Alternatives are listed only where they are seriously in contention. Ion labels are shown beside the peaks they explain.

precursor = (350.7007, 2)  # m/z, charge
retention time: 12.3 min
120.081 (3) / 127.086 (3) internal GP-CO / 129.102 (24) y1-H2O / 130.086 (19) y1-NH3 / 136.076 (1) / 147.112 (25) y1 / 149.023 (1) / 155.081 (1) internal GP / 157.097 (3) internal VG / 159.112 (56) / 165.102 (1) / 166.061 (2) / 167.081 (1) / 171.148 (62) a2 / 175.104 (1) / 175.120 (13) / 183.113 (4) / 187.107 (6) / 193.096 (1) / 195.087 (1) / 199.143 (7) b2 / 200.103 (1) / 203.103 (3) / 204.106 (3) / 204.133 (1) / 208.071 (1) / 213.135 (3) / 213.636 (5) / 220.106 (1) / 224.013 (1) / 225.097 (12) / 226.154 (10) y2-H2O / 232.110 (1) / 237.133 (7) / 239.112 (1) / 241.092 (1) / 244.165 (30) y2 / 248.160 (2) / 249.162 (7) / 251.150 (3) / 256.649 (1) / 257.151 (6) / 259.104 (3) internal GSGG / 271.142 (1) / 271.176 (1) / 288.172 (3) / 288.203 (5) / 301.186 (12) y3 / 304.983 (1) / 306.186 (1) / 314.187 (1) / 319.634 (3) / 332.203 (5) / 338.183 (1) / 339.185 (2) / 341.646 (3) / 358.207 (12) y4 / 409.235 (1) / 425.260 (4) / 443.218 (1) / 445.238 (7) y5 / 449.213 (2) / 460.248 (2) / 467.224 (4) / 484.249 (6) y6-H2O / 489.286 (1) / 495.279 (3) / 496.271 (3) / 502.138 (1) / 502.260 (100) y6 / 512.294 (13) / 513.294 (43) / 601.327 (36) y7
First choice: VVGSGGPK
Assignment confidence: very strong, 99%
Modifications: none | Formula: C30H53N9O10 | Calculated monoisotopic mass: 699.3915 Da | Mass error: -6.7 ppm | Explained intensity: 58% | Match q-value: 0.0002 | From protein: HEAT repeat-containing protein 1 (Heatr1, G3X9B1) | Protein positions: 1533-1540 | Neutral mass: 699.387 Da | Order not shown by the fragments: none

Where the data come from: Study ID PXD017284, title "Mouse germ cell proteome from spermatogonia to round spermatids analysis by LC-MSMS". The material is from Mus musculus. Conditions of this sample: material: male germ cells; fraction: fraction 2. Protein cleavage by trypsin. Instrument = Q Exactive HF; fragmentation = HCD.